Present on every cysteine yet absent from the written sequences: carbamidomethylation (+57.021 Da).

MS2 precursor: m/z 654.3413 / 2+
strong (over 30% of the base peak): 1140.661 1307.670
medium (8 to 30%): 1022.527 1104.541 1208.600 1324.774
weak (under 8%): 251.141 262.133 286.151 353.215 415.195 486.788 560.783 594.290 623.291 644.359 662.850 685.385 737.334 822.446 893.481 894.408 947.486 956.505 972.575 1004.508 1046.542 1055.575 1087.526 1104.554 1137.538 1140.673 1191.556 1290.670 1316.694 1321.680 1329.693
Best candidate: VWEAHNPLVDK
Reliability: 0.99
Mods: none
Calculated monoisotopic mass: 1306.6670 Da
Error: +0.8 ppm
Explained intensity: 54%
Cleavages seen: 7 of 10
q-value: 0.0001
Residues the ladder does not order: P7-V9, D10-K11
Peak annotations: b2 at 286.15, b3 at 415.20, b5 at 623.29, y6 at 685.39, b6 at 737.33, y7 at 822.45, y8 at 893.48, y9-18 at 1004.51, y9 at 1022.53, b9 at 1046.54, y10 at 1208.60, p at 1307.67

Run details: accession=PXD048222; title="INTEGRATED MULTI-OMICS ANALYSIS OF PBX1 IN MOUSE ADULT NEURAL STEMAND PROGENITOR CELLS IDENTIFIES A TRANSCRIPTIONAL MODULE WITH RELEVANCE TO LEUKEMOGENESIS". The biological material was derived from Mus musculus. Proteins were cut into peptides with trypsin. The mass spectrometer was timsTOF Pro 2. Fragment peaks have been charge-reduced to 1+ wherever their charge could be determined.